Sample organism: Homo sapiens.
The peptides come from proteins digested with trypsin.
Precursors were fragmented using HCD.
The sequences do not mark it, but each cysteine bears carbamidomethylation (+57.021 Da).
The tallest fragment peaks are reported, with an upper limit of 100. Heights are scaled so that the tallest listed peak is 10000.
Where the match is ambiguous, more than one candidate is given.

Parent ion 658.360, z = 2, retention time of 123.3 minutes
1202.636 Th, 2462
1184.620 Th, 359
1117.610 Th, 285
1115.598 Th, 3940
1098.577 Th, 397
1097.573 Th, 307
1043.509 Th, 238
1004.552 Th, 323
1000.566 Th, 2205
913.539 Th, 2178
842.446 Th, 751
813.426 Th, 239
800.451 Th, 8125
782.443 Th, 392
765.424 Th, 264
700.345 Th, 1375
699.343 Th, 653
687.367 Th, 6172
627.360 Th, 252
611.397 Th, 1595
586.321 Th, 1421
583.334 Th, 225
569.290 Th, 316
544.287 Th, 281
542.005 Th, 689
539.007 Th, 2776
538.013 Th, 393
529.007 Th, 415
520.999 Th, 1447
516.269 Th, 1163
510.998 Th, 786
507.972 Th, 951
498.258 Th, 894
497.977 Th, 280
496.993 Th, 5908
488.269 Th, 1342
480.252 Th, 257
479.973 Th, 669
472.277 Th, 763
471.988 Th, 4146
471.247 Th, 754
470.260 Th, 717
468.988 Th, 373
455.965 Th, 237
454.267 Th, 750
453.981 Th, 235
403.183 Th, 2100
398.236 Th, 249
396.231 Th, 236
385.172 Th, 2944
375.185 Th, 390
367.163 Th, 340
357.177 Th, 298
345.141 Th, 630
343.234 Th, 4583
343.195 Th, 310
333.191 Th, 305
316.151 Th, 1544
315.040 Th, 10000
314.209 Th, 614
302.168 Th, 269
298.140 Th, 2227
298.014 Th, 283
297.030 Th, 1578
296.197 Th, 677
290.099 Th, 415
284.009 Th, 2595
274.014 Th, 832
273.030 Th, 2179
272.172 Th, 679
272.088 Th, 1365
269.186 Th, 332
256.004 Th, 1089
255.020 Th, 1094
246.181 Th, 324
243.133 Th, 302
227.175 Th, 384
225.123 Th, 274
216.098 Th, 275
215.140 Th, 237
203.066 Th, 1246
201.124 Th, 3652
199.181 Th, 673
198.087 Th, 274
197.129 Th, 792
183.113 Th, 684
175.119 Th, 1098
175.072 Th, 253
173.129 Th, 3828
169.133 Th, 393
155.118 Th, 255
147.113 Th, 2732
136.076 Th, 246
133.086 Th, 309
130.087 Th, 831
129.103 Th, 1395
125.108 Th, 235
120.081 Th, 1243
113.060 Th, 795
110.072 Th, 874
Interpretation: LSDSLLTNEPVK, probability 99%
Modifications: none | Molecular formula: C57H98N14O21 | Theoretical neutral mass: 1314.7031 Da | Backbone bonds with an ion: 11 of 11 | Protein match: 5'-3' DNA helicase ZGRF1 (ZGRF1, Q86YA3) | Residues: 223-234 | Neutral mass: 1314.705 Da
Explained peaks: 129.103 y1-H2O, 130.087 y1-NH3, 147.113 y1, 169.133 int(PV-CO), 173.129 a2, 175.072 int(SD-CO), 183.113 b2-H2O, 197.129 int(PV), 198.087 int(TN-H2O), 199.181 int(LL-CO), 201.124 b2, 203.066 int(SD), 215.140 int(LT), 216.098 int(TN), 227.175 int(LL), 246.181 y2, 272.088 int(SDS-H2O), 290.099 int(SDS), 296.197 int(SLL-H2O), 298.140 b3-H2O, 314.209 int(SLL), 316.151 b3, 343.234 y3, 345.141 int(TNE), 375.185 a4, 385.172 b4-H2O, 403.183 b4, 454.267 y4-H2O, 472.277 y4, 488.269 a5, 498.258 b5-H2O, 516.269 b5, 569.290 y5-NH3, 586.321 y5, 687.367 y6, 782.443 y7-H2O, 800.451 y7, 913.539 y8, 1000.566 y9, 1098.577 y10-NH3, 1115.598 y10, 1184.620 y11-H2O, 1202.636 y11